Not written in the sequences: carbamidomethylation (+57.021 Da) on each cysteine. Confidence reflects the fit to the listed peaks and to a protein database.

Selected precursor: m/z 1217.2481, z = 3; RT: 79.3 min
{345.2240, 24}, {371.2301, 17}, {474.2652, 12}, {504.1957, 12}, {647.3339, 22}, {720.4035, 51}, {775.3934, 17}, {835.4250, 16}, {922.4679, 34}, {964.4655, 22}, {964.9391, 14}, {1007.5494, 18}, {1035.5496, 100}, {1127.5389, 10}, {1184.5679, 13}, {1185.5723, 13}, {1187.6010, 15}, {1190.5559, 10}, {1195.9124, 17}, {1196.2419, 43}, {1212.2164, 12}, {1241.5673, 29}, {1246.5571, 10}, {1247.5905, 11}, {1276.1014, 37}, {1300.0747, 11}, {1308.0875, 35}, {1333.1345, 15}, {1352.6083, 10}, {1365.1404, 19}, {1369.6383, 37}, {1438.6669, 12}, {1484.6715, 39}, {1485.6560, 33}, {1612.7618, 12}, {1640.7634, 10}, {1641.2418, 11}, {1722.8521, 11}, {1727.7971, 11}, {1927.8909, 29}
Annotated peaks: 345.22 = y3, 371.23 = b3, 474.27 = y4, 504.20 = internal PMM(ox)Q, 647.33 = b5, 720.40 = y6, 775.39 = b6, 835.43 = y7, 922.47 = b7, 964.47 = y8, 1007.55 = a8, 1035.55 = b8, 1127.54 = y9, 1184.57 = y10, 1185.57 = y10 M+1, 1195.91 = p-CH4SO+++, 1196.24 = p-CH4SO+++ M+1, 1241.57 = y11, 1276.10 = y23-CH4SO++, 1308.09 = y23++, 1352.61 = y12-NH3, 1369.64 = y12, 1484.67 = y13, 1612.76 = y14, 1722.85 = b14, 1927.89 = y17
Ranking:
1. KIEFEQFLPMM(ox)QAISNNKDQGGYEDFVEGLR (prob. 0.50)
2. KIEFEQFLPM(ox)MQAISNNKDQGGYEDFVEGLR (prob. 0.45)
Protein match: Myosin light chain 1/3, skeletal muscle isoform (Myl1, P05977); Measured neutral mass: 3648.722 Da

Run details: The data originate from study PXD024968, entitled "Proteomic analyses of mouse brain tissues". Taxonomy: Mus musculus. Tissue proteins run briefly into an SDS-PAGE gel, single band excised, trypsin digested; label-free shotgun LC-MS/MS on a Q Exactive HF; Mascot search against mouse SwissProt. Enzyme used for proteolysis: trypsin. Instrument: Q Exactive HF, HCD.